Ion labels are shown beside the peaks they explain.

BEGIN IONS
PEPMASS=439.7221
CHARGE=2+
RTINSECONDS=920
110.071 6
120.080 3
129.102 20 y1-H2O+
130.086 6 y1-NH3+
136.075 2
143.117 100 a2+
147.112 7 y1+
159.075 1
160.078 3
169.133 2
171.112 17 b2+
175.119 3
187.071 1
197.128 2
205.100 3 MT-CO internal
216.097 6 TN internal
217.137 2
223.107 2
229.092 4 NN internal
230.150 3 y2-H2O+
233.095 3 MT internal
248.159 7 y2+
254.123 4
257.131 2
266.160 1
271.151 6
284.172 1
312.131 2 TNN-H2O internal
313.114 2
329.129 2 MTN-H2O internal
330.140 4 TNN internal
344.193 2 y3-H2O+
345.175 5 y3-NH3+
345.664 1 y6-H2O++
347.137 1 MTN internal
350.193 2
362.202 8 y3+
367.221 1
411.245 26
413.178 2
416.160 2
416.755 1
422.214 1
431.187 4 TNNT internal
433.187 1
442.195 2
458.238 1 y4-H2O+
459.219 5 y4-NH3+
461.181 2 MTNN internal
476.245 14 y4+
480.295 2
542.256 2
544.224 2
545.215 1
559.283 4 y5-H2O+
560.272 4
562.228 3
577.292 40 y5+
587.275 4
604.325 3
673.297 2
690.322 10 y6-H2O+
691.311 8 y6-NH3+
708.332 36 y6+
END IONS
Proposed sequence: GLMTNNTK
Chance of being right: 0.99
Calculated mass: 877.4328 Da
Precursor error: -3.5 ppm
Explained intensity: 76%
Backbone bonds with an ion: 6 of 7
Residues the ladder does not order: G1-L2

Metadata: Digestion enzyme: trypsin. The measurements used Orbitrap Exploris 480 as the mass spectrometer and HCD for fragmentation.